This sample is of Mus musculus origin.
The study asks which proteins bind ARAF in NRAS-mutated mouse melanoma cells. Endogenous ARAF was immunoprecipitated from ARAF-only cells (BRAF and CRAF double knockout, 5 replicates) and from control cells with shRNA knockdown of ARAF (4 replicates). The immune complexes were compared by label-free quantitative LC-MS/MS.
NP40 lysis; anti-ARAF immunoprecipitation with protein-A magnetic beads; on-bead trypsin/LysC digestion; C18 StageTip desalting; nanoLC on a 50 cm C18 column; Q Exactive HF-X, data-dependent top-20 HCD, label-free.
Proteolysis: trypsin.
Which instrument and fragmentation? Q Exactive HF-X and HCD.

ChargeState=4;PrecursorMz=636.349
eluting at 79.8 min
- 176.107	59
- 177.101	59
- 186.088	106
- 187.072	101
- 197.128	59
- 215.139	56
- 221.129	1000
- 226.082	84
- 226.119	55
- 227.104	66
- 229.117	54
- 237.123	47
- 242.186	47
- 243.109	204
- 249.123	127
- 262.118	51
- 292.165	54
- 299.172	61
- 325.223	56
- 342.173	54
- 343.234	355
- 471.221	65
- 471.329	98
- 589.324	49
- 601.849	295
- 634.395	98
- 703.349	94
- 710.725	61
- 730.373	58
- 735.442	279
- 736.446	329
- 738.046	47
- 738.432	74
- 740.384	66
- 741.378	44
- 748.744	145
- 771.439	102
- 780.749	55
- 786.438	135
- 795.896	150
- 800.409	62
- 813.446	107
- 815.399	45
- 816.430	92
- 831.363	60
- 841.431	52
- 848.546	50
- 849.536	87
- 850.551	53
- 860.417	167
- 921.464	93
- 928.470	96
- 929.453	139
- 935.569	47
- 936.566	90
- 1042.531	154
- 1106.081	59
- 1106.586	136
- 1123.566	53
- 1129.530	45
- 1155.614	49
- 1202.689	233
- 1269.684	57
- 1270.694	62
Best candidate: NALNGIRFDPEIPQTLRLEFAK, low
Peak labels:
- 176.107	59 ?
- 177.101	59 ?
- 186.088	106 b2
- 187.072	101 ?
- 197.128	59 ?
- 215.139	56 ?
- 221.129	1000 ?
- 226.082	84 ?
- 226.119	55 ?
- 227.104	66 ?
- 229.117	54 ?
- 237.123	47 ?
- 242.186	47 ?
- 243.109	204 ?
- 249.123	127 ?
- 262.118	51 ?
- 292.165	54 ?
- 299.172	61 b3
- 325.223	56 ?
- 342.173	54 ?
- 343.234	355 ?
- 471.221	65 ?
- 471.329	98 ?
- 589.324	49 ?
- 601.849	295 y10(2+)
- 634.395	98 ?
- 703.349	94 ?
- 710.725	61 y18(3+)
- 730.373	58 ?
- 735.442	279 ?
- 736.446	329 ?
- 738.046	47 ?
- 738.432	74 ?
- 740.384	66 ?
- 741.378	44 ?
- 748.744	145 y19(3+)
- 771.439	102 y13(2+)
- 780.749	55 ?
- 786.438	135 y20(3+)
- 795.896	150 ?
- 800.409	62 ?
- 813.446	107 ?
- 815.399	45 ?
- 816.430	92 ?
- 831.363	60 ?
- 841.431	52 ?
- 848.546	50 ?
- 849.536	87 ?
- 850.551	53 ?
- 860.417	167 ?
- 921.464	93 ?
- 928.470	96 ?
- 929.453	139 ?
- 935.569	47 ?
- 936.566	90 ?
- 1042.531	154 ?
- 1106.081	59 ?
- 1106.586	136 ?
- 1123.566	53 ?
- 1129.530	45 ?
- 1155.614	49 ?
- 1202.689	233 y10
- 1269.684	57 ?
- 1270.694	62 ?